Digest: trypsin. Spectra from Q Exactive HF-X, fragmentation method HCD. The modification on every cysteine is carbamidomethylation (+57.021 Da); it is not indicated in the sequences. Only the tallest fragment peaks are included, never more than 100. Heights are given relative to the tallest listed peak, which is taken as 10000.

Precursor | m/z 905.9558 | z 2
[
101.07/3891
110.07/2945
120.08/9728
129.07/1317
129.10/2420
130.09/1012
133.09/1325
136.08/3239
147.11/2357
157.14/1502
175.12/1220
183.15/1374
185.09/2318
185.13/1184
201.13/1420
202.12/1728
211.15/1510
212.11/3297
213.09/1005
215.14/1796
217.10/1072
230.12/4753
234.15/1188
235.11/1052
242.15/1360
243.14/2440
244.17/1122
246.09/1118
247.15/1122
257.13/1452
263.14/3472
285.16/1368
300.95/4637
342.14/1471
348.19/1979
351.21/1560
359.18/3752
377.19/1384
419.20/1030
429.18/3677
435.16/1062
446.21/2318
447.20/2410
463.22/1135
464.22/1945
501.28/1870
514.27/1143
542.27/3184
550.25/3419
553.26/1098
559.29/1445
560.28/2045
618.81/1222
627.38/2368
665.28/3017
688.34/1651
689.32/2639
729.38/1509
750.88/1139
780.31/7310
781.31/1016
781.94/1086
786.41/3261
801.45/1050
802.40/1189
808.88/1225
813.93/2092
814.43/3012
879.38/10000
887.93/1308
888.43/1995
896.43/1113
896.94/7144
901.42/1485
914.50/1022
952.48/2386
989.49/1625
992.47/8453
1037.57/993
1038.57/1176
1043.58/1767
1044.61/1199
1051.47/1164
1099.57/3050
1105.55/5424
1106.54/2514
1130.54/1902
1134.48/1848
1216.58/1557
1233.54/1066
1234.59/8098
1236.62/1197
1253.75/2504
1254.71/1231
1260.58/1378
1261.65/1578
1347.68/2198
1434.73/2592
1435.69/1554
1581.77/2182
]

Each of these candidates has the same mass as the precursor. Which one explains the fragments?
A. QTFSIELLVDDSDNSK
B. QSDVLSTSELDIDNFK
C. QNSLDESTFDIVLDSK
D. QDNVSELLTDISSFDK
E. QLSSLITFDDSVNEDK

A fits best. b and y ions matched to peaks: 17 for A, 1 for B, 2 for C, 1 for D and 2 for E.

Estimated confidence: 99%
Marked peaks:
147.11,y1 +K
234.15,y2 +S
348.19,y3 +N
463.22,y4 +D
550.25,y5 +S
665.28,y6 +D
780.31,y7 +D
879.38,y8 +V
992.47,y9 +L
1105.55,y10 +L
1234.59,y11 +E
1347.68,y12 +I
1434.73,y13 +S
1581.77,y14 +F
230.12,b2 +QT
377.19,b3 +F
464.22,b4 +S
1261.65,b11
129.10,y1-18
130.09,y1-17
1216.58,y11-18
212.11,b2-18
213.09,b2-17
359.18,b3-18
446.21,b4-18
447.20,b4-17
559.29,b5-18
560.28,b5-17
688.34,b6-18
689.32,b6-17
802.40,b7-17
914.50,b8-18
101.07,a1
202.12,a2
896.94,prec-18^2+
201.13,internal SI
215.14,internal IE-28
217.10,internal FS-18
235.11,internal FS
243.14,internal IE
120.08,imm(F)